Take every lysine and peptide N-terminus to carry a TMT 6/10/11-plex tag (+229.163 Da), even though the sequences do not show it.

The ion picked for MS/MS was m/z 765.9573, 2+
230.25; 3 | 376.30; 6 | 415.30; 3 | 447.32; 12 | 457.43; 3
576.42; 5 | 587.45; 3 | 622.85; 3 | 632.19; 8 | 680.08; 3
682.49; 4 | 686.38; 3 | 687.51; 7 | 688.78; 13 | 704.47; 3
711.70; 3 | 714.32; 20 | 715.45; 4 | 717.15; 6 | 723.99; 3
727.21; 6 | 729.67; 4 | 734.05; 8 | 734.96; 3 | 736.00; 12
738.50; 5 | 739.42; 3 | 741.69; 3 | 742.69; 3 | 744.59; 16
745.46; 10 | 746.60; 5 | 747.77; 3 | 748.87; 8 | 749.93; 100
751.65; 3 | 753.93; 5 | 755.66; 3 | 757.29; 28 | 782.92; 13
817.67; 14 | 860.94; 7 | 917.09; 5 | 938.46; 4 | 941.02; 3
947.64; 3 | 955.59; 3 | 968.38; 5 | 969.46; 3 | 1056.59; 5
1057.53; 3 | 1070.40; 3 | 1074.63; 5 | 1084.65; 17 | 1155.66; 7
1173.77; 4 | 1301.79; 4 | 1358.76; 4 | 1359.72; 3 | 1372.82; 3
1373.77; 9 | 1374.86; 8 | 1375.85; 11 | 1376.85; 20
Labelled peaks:
376.30	y1
447.32	y2
576.42	y3
704.47	y4
817.67	y5
1074.63	y7
457.43	b2
714.32	b4
955.59	b6
1084.65	b7
1155.66	b8
687.51	y4-NH3
938.46	b6-NH3
757.29	p-H2O^2+
715.45	b4 iso1
Best hit: ARQELQEAK
P(correct): 99%
Modified residues: only the fixed ones | Error: +4.5 ppm | Matched intensity: 27% | Bond coverage: 6 of 8 | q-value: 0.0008 | Protein: Nuclear mitotic apparatus protein 1 (NUMA1, Q14980) | Protein positions: 845-853 | Species: Homo sapiens | Order not shown by the fragments: A1-R2, Q3-E4

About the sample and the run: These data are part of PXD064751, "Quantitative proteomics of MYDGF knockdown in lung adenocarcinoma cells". Organism: Homo sapiens. The proteins underwent trypsin digestion. Run on Orbitrap Fusion Lumos, fragmented with CID. Low-resolution MS/MS; allow 0.5 m/z on fragment masses.